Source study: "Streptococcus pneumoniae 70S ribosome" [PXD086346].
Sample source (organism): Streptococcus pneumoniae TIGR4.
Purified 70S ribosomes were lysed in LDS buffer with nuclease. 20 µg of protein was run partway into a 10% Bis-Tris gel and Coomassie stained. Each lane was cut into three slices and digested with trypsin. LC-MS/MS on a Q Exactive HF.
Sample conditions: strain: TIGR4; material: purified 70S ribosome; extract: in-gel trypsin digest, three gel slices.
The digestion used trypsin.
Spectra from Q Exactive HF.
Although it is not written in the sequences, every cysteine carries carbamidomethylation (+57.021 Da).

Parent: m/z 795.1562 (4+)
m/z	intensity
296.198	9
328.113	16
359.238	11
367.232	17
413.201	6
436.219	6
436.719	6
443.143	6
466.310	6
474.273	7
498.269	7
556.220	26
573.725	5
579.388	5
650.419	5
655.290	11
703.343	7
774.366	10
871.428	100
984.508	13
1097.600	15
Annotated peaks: 359.238 = y3, 474.273 = y4, 703.343 = y6, 774.366 = y7, 871.428 = y8, 436.219 = y8²⁺, 984.508 = y9, 1097.600 = y10, 579.388 = b6, 650.419 = b7, 296.198 = internal PVV, 328.113 = internal DPD, 367.232 = internal GIPV, 443.143 = internal DPDD, 655.290 = internal PDDIDV, 436.719 = y8²⁺ M+1
Call: LGIPVVAMVDTNTDPDDIDVIIPANDDAIR (prob. 90%)
Backbone bonds with an ion: 9 of 29 | Protein match: Small ribosomal subunit protein uS2 (rpsB, Q97N56) | Species: Streptococcus pneumoniae | Measured neutral mass: 3176.596 Da | Residues the ladder does not order: L1-V6, M8-V20, N25-D26, A28-R30